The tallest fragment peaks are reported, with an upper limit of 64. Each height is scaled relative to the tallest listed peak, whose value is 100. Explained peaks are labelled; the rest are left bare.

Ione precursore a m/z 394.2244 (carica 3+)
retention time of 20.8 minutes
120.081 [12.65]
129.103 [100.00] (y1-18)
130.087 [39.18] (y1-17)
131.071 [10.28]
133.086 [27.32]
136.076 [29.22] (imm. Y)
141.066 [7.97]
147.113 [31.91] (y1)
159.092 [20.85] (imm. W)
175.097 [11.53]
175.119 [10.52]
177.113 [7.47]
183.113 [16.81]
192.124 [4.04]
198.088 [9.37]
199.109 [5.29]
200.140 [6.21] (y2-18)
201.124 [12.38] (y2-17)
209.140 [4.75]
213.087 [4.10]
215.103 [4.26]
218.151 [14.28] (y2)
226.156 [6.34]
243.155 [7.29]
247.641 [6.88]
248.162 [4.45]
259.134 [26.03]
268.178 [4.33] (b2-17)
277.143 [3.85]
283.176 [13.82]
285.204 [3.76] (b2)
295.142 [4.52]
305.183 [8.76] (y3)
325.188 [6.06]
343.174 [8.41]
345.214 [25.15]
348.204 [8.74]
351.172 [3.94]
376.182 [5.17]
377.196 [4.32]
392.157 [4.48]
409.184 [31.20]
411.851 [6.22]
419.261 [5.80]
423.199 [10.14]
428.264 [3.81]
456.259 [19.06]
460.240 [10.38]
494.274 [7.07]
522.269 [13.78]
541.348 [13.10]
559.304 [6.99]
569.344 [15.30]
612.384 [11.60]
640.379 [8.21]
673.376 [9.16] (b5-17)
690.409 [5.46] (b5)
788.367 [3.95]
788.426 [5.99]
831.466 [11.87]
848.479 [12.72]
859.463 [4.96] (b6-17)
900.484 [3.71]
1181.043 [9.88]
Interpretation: KRKYNWSAK
Match confidence: confident
PTMs: none
Calculated mass: 1179.6513 Da
Mass error: +0.1 ppm
Bonds covered: 5 of 8
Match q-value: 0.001
Organism: Homo sapiens

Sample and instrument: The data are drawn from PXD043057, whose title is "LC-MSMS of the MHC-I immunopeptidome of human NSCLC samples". The sample originates from Homo sapiens. Sample conditions: material: lung tumor tissue; clinical group: non-small cell lung carcinoma; extract: MHC class I immunoprecipitation (W6/32), eluted peptides. No protease was added before measurement. Instrument: orbitrap.